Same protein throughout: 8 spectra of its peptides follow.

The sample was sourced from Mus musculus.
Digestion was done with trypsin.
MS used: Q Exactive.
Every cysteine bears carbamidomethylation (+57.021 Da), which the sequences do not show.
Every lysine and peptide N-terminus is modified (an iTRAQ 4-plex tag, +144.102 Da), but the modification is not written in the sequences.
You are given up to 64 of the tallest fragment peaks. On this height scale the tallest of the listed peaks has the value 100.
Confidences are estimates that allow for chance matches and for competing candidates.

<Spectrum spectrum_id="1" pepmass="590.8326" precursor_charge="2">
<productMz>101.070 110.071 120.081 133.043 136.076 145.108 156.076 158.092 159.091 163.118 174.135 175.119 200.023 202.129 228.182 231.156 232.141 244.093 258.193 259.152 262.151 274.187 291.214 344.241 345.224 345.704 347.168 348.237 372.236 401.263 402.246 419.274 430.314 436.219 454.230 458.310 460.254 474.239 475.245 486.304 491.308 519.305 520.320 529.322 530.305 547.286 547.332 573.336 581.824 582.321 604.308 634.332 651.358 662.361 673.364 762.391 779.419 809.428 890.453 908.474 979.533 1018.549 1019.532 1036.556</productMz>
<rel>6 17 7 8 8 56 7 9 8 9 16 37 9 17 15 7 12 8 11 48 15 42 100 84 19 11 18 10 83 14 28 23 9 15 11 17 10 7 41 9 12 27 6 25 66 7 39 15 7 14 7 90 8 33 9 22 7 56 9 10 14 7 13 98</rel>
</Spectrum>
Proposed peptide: GGIFDQQK [very strong]
Matched peaks: 291.214: y1; 419.274: y2; 547.332: y3; 662.361: y4; 809.428: y5; 979.533: y7; 202.129: b1; 259.152: b2; 372.236: b3; 519.305: b4; 634.332: b5; 762.391: b6; 890.453: b7; 274.187: y1-17; 401.263: y2-18; 402.246: y2-17; 529.322: y3-18; 530.305: y3-17; 174.135: a1; 231.156: a2; 344.241: a3; 491.308: a4; 581.824: parent-18^2; 582.321: parent-17^2; 244.093: int DQ; 101.070: Q immonium; 120.081: F immonium; 145.108: tag ion

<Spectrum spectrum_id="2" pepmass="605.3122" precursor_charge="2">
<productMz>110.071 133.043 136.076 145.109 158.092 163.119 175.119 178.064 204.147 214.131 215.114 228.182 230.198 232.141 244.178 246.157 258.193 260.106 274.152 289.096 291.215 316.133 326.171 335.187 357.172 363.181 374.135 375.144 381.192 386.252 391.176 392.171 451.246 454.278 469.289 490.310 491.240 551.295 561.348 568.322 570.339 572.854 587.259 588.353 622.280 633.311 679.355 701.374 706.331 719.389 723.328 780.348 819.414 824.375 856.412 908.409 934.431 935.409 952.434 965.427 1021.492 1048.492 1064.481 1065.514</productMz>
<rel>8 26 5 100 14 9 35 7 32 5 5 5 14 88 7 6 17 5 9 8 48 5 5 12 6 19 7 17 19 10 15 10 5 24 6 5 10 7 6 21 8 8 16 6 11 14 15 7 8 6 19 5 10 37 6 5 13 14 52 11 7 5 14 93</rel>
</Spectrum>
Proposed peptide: LQTTMVCGR [very strong]
Matched peaks: 175.119: y1; 232.141: y2; 392.171: y3; 491.240: y4; 622.280: y5; 723.328: y6; 824.375: y7; 952.434: y8; 258.193: b1; 386.252: b2; 588.353: b4; 719.389: b5; 158.092: y1-17; 214.131: y2-18; 215.114: y2-17; 375.144: y3-17; 934.431: y8-18; 935.409: y8-17; 469.289: b3-18; 570.339: b4-18; 701.374: b5-18; 230.198: a1; 133.043: C(cam) immonium; 145.109: tag ion

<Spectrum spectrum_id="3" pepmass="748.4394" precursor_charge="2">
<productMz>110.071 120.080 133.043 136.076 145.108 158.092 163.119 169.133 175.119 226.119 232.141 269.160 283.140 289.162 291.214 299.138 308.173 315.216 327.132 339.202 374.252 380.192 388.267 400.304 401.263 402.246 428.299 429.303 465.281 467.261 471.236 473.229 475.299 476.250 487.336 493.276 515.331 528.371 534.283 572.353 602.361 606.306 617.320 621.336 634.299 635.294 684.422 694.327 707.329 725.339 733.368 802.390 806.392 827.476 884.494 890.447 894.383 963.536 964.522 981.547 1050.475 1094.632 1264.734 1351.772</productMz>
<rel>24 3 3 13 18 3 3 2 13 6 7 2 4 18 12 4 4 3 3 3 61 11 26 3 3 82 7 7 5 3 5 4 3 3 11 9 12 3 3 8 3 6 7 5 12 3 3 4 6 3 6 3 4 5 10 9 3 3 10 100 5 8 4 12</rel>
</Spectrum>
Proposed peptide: SGLIPGPQLQSVR [very strong]
Matched peaks: 175.119: y1; 602.361: y5; 827.476: y7; 884.494: y8; 981.547: y9; 1094.632: y10; 1264.734: y12; 232.141: b1; 289.162: b2; 402.246: b3; 515.331: b4; 158.092: y1-17; 963.536: y9-18; 964.522: y9-17; 374.252: a3; 487.336: a4; 226.119: int PQ; 283.140: int GPQ; 339.202: int PQL; 380.192: int PGPQ; 467.261: int PQLQ; 493.276: int PGPQL; 621.336: int PGPQLQ; 145.108: tag ion

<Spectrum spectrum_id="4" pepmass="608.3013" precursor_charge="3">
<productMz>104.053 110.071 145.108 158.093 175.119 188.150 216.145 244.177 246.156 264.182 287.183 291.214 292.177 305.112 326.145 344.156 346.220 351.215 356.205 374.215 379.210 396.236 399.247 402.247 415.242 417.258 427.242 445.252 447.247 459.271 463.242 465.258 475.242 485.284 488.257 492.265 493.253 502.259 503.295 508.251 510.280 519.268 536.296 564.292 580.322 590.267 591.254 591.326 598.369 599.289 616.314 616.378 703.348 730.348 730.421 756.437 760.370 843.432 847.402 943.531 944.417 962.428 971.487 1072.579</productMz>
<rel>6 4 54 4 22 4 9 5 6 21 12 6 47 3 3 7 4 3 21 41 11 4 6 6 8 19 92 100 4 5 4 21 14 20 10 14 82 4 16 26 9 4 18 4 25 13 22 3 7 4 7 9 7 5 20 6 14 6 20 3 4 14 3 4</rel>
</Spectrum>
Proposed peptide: VTGTLNMDSGSQNQAR [very strong]
Matched peaks: 175.119: y1; 246.156: y2; 374.215: y3; 488.257: y4; 616.314: y5; 703.348: y6; 760.370: y7; 847.402: y8; 962.428: y9; 244.177: b1; 402.247: b3; 503.295: b4; 616.378: b5; 730.421: b6; 158.093: y1-17; 356.205: y3-18; 599.289: y5-17; 944.417: y9-18; 485.284: b4-18; 598.369: b5-18; 104.053: M immonium; 145.108: tag ion

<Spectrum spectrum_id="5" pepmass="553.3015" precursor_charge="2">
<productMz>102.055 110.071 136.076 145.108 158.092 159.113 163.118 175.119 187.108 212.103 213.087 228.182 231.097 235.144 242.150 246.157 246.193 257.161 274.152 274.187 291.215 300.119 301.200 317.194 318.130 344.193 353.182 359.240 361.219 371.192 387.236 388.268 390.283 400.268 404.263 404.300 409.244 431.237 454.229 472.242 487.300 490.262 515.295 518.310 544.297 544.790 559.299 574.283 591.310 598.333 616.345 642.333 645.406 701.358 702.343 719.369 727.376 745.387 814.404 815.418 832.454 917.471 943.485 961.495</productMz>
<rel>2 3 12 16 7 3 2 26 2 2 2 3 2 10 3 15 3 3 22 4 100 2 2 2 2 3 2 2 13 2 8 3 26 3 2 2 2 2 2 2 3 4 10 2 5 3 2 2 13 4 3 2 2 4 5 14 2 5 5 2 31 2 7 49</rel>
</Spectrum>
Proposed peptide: ELQTESVR [very strong]
Matched peaks: 175.119: y1; 274.187: y2; 361.219: y3; 490.262: y4; 591.310: y5; 719.369: y6; 832.454: y7; 274.152: b1; 387.236: b2; 515.295: b3; 616.345: b4; 745.387: b5; 158.092: y1-17; 257.161: y2-17; 344.193: y3-17; 574.283: y5-17; 701.358: y6-18; 702.343: y6-17; 598.333: b4-18; 727.376: b5-18; 814.404: b6-18; 246.157: a1; 359.240: a2; 487.300: a3; 544.297: parent-18^2; 544.790: parent-17^2; 159.113: int SV-28; 187.108: int SV; 213.087: int TE-18; 231.097: int TE; 242.150: int LQ; 300.119: int TES-18; 318.130: int TES; 472.242: int LQTE; 102.055: E immonium; 145.108: tag ion

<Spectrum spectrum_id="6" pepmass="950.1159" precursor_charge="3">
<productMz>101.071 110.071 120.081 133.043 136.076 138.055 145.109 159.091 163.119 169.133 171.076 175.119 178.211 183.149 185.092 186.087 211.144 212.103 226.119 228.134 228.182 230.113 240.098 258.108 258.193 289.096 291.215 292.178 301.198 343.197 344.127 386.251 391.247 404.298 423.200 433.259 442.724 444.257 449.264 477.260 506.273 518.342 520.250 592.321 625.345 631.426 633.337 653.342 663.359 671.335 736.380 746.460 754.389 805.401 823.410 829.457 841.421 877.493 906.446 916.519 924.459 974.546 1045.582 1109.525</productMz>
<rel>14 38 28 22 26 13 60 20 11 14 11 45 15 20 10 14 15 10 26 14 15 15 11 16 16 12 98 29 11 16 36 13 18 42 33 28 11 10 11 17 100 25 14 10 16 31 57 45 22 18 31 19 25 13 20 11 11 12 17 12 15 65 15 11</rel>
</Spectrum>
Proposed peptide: FVDFTSTQQGCQEMAPMDLNLK [strong]
Matched peaks: 291.215: y1; 404.298: y2; 518.342: y3; 631.426: y4; 746.460: y5; 877.493: y6; 974.546: y7; 1045.582: y8; 292.178: b1; 391.247: b2; 506.273: b3; 653.342: b4; 754.389: b5; 841.421: b6; 736.380: b5-18; 823.410: b6-18; 924.459: b7-18; 625.345: a4; 186.087: int QG; 212.103: int TQ-18; 228.134: int LN; 230.113: int TQ; 240.098: int QE-18; 258.108: int QE; 289.096: int CQ; 344.127: int PMD; 101.071: Q immonium; 120.081: F immonium; 133.043: C(cam) immonium; 145.109: tag ion

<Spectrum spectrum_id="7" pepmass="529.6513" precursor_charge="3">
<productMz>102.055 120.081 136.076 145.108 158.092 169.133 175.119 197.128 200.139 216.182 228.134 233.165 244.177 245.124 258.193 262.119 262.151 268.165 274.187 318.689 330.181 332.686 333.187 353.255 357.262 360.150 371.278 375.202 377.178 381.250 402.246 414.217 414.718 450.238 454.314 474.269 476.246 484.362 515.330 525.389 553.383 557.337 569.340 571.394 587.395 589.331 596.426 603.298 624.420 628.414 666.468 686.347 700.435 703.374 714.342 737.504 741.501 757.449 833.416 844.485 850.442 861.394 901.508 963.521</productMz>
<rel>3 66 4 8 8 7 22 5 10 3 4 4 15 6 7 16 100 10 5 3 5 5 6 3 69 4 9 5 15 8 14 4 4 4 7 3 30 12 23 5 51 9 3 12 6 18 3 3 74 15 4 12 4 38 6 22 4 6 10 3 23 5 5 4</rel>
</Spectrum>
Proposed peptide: VIPVALFNIVDSR [very strong]
Matched peaks: 175.119: y1; 262.151: y2; 377.178: y3; 476.246: y4; 589.331: y5; 703.374: y6; 850.442: y7; 963.521: y8; 244.177: b1; 357.262: b2; 454.314: b3; 553.383: b4; 624.420: b5; 737.504: b6; 158.092: y1-17; 245.124: y2-17; 360.150: y3-17; 686.347: y6-17; 833.416: y7-17; 216.182: a1; 525.389: a4; 596.426: a5; 169.133: int PV-28; 197.128: int PV; 200.139: int NI-28; 228.134: int NI; 262.119: int FN; 268.165: int PVA; 375.202: int LFN; 381.250: int IPVA; 474.269: int FNIV; 120.081: F immonium; 145.108: tag ion

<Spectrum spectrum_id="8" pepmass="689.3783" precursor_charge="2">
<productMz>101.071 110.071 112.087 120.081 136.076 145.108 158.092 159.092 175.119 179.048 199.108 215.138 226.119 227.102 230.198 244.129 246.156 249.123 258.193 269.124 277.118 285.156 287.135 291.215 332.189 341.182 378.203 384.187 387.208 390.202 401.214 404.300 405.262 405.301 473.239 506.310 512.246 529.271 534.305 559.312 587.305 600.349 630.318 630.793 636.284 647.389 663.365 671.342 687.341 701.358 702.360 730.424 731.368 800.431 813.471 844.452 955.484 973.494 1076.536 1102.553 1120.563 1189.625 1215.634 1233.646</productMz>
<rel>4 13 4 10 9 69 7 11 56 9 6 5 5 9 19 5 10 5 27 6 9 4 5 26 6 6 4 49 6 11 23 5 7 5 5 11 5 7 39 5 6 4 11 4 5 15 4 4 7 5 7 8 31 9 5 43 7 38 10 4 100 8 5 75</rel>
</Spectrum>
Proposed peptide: IFELTTQPER [very strong]
Matched peaks: 175.119: y1; 401.214: y3; 529.271: y4; 630.318: y5; 731.368: y6; 844.452: y7; 973.494: y8; 1120.563: y9; 258.193: b1; 405.262: b2; 534.305: b3; 647.389: b4; 158.092: y1-17; 287.135: y2-17; 384.187: y3-17; 512.246: y4-17; 955.484: y8-18; 1102.553: y9-18; 730.424: b5-18; 230.198: a1; 506.310: a3; 199.108: int PE-28; 215.138: int LT; 226.119: int QP; 227.102: int PE; 249.123: int FE-28; 277.118: int FE; 390.202: int FEL; 101.071: Q immonium; 112.087: R-17 immonium; 120.081: F immonium; 145.108: tag ion

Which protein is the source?
SPATA31 subfamily H member 1 (Spata31h1, A0A1W2P6U8).